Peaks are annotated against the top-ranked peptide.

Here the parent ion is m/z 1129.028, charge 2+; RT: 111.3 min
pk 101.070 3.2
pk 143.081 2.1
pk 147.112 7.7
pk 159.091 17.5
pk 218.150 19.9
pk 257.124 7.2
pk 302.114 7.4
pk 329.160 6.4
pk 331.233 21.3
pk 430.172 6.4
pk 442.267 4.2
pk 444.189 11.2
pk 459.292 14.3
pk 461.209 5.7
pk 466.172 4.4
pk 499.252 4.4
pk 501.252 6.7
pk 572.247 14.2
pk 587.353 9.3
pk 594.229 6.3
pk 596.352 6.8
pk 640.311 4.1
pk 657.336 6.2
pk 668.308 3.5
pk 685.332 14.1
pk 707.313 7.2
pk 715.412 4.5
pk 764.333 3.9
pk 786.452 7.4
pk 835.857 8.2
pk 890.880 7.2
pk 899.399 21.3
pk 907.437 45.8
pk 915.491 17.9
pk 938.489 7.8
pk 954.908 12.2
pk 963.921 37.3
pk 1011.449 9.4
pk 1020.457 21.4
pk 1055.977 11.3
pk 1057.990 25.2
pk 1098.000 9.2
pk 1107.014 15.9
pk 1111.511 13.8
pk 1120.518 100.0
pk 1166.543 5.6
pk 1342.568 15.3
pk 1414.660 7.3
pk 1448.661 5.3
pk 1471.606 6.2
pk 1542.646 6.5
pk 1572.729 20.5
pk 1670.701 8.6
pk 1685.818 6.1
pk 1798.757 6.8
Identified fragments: 147.112 -> y1 +K, 218.150 -> y2 +A, 331.233 -> y3 +L, 459.292 -> y4 +Q, 587.353 -> y5 +Q, 715.412 -> y6 +Q, 786.452 -> y7 +A, 915.491 -> y8 +E, 1166.543 -> y10 +ND[Cation:Na], 1414.660 -> y12 +TF, 1572.729 -> y14 +GT, 1685.818 -> y15 +L, 907.437 -> y16++ +Q, 1057.990 -> y18++ +WD, 143.081 -> b2 +AA, 329.160 -> b3 +W, 444.189 -> b4 +D, 572.247 -> b5 +Q, 685.332 -> b6 +L, 1342.568 -> b12, 1471.606 -> b13 +E, 1542.646 -> b14 +A, 1670.701 -> b15 +Q, 1798.757 -> b16 +Q, 442.267 -> y4-NH3, 668.308 -> b6-NH3, 657.336 -> a6, 1120.518 -> parent-NH3++, 257.124 -> int. QQ, 302.114 -> int. WD, 430.172 -> int. WDQ, 101.070 -> immonium Q, 159.091 -> immonium W
Match: AAWDQLGTTFNDEAQQQLAK plus a sodium ion in place of a proton (+21.982 Da), site not determined - 0.90

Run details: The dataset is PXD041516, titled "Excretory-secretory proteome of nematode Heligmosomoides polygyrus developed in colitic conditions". The biological material was derived from Heligmosomoides polygyrus bakeri. Recorded for this sample: material: excretory-secretory products; time: L4 stage (6 days post infection). Proteolytic enzyme: trypsin. Spectra from LTQ Orbitrap Elite.